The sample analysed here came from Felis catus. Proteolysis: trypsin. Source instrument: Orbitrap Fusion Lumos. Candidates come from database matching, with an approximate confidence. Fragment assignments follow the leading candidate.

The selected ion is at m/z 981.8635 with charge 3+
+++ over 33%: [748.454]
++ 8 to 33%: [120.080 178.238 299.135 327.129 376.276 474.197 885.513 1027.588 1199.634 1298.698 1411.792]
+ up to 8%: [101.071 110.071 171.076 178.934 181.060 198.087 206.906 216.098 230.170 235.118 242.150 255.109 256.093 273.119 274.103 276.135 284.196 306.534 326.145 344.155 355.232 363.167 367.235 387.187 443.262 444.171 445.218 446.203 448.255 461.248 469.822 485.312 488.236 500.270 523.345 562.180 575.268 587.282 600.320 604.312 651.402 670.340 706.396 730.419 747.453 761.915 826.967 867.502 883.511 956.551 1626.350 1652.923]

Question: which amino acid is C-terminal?
Lysine (K)

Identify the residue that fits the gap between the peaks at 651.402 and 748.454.
The observed gap, 97.052, agrees with the residue mass of proline (P), 97.053.

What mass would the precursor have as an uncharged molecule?
2942.569 Da, which is the difference m/z − 1.00728 multiplied by 3.

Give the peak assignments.
376.276: y1 +K[TMT6plex]
523.345: y2 +F
651.402: y3 +Q
748.454: y4 +P
885.513: y5 +H
443.262: y5 2+
956.551: y6 +A
1027.588: y7 +A
1199.634: y9 +GD
600.320: y9 2+
1298.698: y10 +V
1411.792: y11 +L
706.396: y11 2+
1652.923: y13 +LQ
826.967: y13 2+
883.511: y14 2+ +I
216.098: b2 +QS
273.119: b3 +G
344.155: b4 +A
604.312: b6 +FL
761.915: y12-NH3 2+
198.087: b2-H2O
255.109: b3-H2O
256.093: b3-NH3
326.145: b4-H2O
327.129: b4-NH3
474.197: b5-NH3
587.282: b6-NH3
101.071: a1
235.118: internal HP
242.150: internal LQ
274.103: internal SEG
276.135: internal QF
284.196: internal GLI
355.232: internal ILQ
363.167: internal SGAF
387.187: internal SEGL
110.071: imm. H
120.080: imm. F
230.170: intact tag

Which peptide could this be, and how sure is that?
QSGAFLSTSEGLILQLVGDAAHPQFK[TMT6plex] 99%